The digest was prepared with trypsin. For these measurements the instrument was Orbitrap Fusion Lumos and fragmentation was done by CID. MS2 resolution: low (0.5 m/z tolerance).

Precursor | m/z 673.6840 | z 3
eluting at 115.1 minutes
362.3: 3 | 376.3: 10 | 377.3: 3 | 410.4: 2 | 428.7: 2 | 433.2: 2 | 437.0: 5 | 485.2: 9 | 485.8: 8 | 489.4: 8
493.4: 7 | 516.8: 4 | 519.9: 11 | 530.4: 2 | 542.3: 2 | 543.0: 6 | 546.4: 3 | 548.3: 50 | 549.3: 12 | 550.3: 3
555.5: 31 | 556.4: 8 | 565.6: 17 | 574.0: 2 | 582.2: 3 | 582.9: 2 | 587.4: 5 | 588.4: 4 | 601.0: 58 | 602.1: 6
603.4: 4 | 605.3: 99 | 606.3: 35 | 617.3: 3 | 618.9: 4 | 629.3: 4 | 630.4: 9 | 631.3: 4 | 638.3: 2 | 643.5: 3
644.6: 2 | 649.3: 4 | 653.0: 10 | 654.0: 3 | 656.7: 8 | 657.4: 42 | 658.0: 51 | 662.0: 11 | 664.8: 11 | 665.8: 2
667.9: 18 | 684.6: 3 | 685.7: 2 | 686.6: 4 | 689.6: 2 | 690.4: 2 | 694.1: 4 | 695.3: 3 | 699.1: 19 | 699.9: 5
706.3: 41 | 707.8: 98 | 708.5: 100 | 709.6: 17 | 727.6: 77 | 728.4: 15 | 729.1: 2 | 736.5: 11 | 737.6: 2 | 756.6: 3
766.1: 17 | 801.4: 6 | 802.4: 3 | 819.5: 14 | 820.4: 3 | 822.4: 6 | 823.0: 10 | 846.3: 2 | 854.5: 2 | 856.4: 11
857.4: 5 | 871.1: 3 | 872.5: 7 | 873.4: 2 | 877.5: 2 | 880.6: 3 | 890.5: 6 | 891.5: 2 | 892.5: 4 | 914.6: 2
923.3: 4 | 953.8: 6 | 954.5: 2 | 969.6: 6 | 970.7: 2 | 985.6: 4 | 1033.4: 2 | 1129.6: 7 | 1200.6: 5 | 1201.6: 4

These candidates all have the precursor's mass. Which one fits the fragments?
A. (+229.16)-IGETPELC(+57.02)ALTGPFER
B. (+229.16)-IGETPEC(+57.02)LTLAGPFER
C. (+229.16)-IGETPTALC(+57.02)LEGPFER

A; (+229.16)-IGETPELC(+57.02)ALTGPFER.

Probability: 99%
Peak annotations: 548.3 y4, 605.3 y5, 706.3 y6, 819.5 y7, 890.5 y8, 630.4 b4, 856.4 b6, 969.6 b7, 1129.6 b8, 565.6 b8^2, 1200.6 b9, 601.0 b9^2, 657.4 b10^2, 707.8 b11^2, 736.5 b12^2, 433.2 y3-H2O, 587.4 y5-H2O, 699.1 b11-H2O^2, 727.6 b12-H2O^2 or b5, 667.9 precursor-H2O^3, 549.3 y4 isotope, 606.3 y5 isotope, 631.3 b4 isotope, 820.4 y7 isotope, 857.4 b6 isotope, 891.5 y8 isotope, 970.7 b7 isotope, 1201.6 b9 isotope